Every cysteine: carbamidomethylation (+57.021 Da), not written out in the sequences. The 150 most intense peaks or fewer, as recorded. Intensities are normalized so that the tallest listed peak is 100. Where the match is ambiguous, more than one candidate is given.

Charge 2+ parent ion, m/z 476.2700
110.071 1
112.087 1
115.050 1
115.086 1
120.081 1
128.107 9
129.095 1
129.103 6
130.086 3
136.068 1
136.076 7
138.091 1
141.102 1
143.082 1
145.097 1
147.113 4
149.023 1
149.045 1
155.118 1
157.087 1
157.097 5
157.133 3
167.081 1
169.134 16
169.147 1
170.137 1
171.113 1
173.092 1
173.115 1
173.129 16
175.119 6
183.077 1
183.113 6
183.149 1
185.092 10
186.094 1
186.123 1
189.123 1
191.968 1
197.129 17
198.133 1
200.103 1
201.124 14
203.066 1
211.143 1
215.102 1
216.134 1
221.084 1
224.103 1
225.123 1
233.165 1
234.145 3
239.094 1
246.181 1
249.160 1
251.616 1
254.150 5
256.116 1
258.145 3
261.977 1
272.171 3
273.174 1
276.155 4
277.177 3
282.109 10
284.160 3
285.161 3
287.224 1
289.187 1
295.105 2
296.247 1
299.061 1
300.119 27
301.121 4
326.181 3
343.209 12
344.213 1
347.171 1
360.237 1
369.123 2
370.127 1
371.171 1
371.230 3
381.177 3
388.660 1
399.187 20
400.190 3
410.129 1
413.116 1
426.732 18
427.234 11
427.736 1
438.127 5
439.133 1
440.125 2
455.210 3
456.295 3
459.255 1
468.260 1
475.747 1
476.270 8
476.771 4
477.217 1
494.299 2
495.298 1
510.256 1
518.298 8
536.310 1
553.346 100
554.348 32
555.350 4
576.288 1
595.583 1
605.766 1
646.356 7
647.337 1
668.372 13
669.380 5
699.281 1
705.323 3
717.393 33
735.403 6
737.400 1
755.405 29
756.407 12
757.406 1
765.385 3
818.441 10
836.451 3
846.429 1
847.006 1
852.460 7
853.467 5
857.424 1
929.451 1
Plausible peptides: {"VPSDPLPAR": "strong, 90%"}
Modifications: none
Chemical formula: C42H70N12O13
Monoisotopic mass: 950.5185 Da
Mass error: +7.3 ppm
Bonds covered: 7 of 8
Protein match: Sorting nexin-15 (SNX15, Q9NRS6)
Protein positions: 306-314
Fragment annotation: {"112.09": "Imm-R-NH3", "157.10": "internal PS-CO", "167.08": "internal PS-H2O", "169.13": "a2+", "170.14": "a2+ isotope", "175.12": "y1+", "183.15": "internal PL-CO", "185.09": "internal PS", "186.09": "internal PS isotope", "197.13": "b2+", "198.13": "b2+ isotope", "203.07": "internal SD", "211.14": "internal PL", "277.18": "y5++", "282.11": "internal PSD-H2O", "284.16": "b3+", "300.12": "internal PSD", "301.12": "internal PSD isotope", "326.18": "y3-NH3+", "343.21": "y3+", "344.21": "y3+ isotope", "381.18": "b4-H2O+", "399.19": "b4+", "400.19": "b4+ isotope", "426.73": "y8++", "427.23": "y8++ isotope", "427.74": "y8++ 2nd isotope", "456.30": "y4+", "476.27": "p++", "476.77": "p++ isotope", "510.26": "internal PSDPL", "553.35": "y5+", "554.35": "y5+ isotope", "555.35": "y5+ 2nd isotope", "668.37": "y6+", "669.38": "y6+ isotope", "737.40": "y7-H2O+", "755.41": "y7+", "756.41": "y7+ isotope", "757.41": "y7+ 2nd isotope", "852.46": "y8+", "853.47": "y8+ isotope"}

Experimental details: In terms of species, the sample is from Homo sapiens. Frag. method: HCD.